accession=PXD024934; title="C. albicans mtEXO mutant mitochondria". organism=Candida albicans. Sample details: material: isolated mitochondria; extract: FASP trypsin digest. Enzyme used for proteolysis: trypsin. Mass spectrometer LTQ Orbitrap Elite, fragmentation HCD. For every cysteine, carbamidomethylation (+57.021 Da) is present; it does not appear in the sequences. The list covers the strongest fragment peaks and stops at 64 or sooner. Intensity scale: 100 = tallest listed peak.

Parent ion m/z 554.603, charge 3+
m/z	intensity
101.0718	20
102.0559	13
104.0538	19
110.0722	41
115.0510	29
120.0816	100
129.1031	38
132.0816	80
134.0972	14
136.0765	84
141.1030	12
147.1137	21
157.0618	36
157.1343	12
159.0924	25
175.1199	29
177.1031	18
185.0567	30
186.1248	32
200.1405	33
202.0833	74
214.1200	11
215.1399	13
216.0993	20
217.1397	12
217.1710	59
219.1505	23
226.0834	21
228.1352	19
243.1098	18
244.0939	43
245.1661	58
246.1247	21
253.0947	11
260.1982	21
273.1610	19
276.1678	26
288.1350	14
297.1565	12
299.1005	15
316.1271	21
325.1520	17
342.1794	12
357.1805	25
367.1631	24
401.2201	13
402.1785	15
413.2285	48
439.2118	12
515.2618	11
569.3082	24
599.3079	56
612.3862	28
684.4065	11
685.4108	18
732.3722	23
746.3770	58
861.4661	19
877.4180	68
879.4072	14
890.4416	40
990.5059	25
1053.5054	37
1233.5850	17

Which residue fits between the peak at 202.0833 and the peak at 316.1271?
The gap equals 114.0438 and corresponds to asparagine (N), which has a residue mass of 114.0429.

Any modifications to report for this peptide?
No, nothing to report.

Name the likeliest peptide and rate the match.
SNNINEIMFWHTR
How sure: firm

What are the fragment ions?
immonium F = 120.08, b2+ = 202.08, y6+ = 877.42, y5+ = 746.38, y4+ = 599.31, y3+ = 413.23, immonium H = 110.07, b2-NH3+ = 185.06, y1+ = 175.12, y2+ = 276.17, int(INE) = 357.18, y7+ = 990.51, immonium W = 159.09, b3+ = 316.13, immonium M = 104.05, y9+ = 1233.59, b3-NH3+ = 299.10, a3+ = 288.14, immonium E = 102.06, int(NNI) = 342.18, y6++ = 439.21

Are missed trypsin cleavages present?
Zero.

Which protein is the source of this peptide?
Mitochondrial 54S ribosomal protein YmL15 (CAALFM_C112610WA, Q59M32), residues 151 to 163.

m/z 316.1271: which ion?
The ion b3+ accounts for m/z 316.1271: the first 3 residues (SNN), charge 1+.